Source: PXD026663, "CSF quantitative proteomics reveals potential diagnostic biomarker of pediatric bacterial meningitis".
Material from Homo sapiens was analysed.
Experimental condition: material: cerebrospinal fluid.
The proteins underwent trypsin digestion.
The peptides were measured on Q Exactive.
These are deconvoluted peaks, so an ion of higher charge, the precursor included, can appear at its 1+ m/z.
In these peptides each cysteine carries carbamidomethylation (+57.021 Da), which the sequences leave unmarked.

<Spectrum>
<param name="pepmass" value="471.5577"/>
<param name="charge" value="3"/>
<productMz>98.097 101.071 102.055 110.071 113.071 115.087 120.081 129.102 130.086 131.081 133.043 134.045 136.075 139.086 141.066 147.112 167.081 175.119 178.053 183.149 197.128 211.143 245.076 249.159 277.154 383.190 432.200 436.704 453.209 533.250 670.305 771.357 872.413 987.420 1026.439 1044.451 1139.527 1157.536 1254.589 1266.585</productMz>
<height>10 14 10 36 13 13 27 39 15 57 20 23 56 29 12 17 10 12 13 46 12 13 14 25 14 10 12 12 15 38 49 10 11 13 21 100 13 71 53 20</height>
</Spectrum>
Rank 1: unknown
Precursor neutral mass: 1411.651 Da